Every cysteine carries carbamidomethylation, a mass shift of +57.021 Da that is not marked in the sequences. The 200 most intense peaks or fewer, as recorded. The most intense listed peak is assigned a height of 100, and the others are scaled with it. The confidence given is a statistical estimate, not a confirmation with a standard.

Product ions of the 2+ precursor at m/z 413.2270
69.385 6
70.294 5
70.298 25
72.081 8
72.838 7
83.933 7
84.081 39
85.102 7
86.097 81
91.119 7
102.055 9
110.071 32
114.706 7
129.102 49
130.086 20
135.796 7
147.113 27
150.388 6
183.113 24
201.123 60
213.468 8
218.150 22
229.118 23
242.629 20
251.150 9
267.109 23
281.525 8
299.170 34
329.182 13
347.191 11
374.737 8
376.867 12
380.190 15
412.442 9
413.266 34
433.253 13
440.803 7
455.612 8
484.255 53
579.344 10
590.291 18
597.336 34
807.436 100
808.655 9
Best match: EVLHEAK
Confidence: 0.99
Formula: C36H60N10O12
Error: +0.3 ppm
Matched intensity: 64%
Backbone bonds with an ion: 5 of 6
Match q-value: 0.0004
Measured neutral mass: 824.439 Da
Stretches of unproven order: E1-V2
Peak annotations:
mz,ion
147.113,y1
218.150,y2
347.191,y3
484.255,y4
242.629,y4++
597.336,y5
299.170,y5++
229.118,b2
129.102,y1-H2O
130.086,y1-NH3
329.182,y3-H2O
590.291,b5-H2O
102.055,a1
201.123,a2
251.150,LH internal
267.109,HE internal
380.190,LHE internal
72.081,imm. V
84.081,imm. K-NH3
86.097,imm. L/I
110.071,imm. H

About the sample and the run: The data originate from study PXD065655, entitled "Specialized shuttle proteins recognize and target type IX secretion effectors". Derived from Flavobacterium johnsoniae. Recorded for this sample: strain: CJ1827 (streptomycin-resistant derivative of ATCC 17061); material: cell lysate; medium: Casitone Yeast Extract (CYE); extract: anti-GFP co-immunoprecipitation after DSSO cross-linking. The digesting enzyme was trypsin. Instrument of acquisition: Q Exactive Plus. Fragment peaks have been charge-reduced to 1+ wherever their charge could be determined.